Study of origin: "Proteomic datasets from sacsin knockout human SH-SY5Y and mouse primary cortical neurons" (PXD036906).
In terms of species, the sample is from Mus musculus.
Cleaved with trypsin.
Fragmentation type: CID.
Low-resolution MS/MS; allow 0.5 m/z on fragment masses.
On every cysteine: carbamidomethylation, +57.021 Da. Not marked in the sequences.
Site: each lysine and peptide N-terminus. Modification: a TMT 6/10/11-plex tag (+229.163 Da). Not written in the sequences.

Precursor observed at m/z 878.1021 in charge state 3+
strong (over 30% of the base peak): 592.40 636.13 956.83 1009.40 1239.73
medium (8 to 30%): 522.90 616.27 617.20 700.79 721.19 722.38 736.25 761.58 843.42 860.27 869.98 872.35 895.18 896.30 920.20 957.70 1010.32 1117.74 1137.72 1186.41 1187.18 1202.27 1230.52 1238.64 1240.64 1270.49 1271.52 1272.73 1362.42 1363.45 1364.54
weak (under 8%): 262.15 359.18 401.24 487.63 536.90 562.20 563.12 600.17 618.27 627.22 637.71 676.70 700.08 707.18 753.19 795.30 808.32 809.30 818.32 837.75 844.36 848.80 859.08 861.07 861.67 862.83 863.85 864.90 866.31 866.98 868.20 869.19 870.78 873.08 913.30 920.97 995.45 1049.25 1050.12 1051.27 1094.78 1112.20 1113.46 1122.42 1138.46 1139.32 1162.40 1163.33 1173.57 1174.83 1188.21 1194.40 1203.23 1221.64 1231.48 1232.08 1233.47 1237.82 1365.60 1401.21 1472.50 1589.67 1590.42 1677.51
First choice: ESCDSSPGLAEPEAKPQESR [0.99]
Formula: C103[13C]8H180N28[15N]2O41S | Explained intensity: 41% | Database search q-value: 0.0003 | Species: Mus musculus | Neutral mass: 2631.284 Da | Residues whose order the peaks leave open: S2-D4, P7-G8, E13-K15, P16-E18, S19-R20
Marked peaks: 262.15 is y2+, 359.18 is b1+, 616.27 is y5+, 636.13 is y9++, 700.79 is y10++, 721.19 is b4+, 736.25 is y11++, 808.32 is b5+, 860.27 is y14-H2O++, 895.18 is b6+, 956.83 is y16++, 1009.40 is b15++, 1049.25 is b8+, 1050.12 is b8+ iso1, 1137.72 is y19++, 1162.40 is b9+, 1163.33 is b9+ iso1, 1173.57 is y8+, 1186.41 is b18++, 1233.47 is b10+, 1270.49 is y9+, 1271.52 is y9+ iso1, 1362.42 is b11+, 1363.45 is b11+ iso1